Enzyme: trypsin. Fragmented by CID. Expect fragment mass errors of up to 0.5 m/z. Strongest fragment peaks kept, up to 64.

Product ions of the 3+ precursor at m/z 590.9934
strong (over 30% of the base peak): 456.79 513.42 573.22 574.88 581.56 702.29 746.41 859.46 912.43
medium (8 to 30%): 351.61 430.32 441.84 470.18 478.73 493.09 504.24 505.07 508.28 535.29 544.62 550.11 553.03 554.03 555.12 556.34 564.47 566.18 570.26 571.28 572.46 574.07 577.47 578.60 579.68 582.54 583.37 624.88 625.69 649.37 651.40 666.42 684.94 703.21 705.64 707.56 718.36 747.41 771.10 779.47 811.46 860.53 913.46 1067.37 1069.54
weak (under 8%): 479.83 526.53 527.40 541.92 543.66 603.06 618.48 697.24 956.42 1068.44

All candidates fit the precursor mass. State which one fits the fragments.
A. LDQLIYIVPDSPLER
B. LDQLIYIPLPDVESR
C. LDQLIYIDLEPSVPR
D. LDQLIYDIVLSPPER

(B)
Matched b and y ions by option: 9 for A, 13 for B, 10 for C and 6 for D.

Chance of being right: 0.99
Fragment annotation: y_6++ = 351.61, b_7++ = 430.32, y_8++ = 456.79, b_4 = 470.18, b_8++ = 478.73, y_9++ = 513.42, b_9-H2O++ = 526.53, b_9++ = 535.29, b_10-H2O++ = 574.88, y_11++ = 651.40, y_6 = 702.29, y_6 iso1 = 703.21, a_6 = 718.36, b_6 = 746.41, b_6 iso1 = 747.41, b_7 = 859.46, b_7 iso1 = 860.53, y_8 = 912.43, y_8 iso1 = 913.46, b_8 = 956.42, b_9 = 1069.54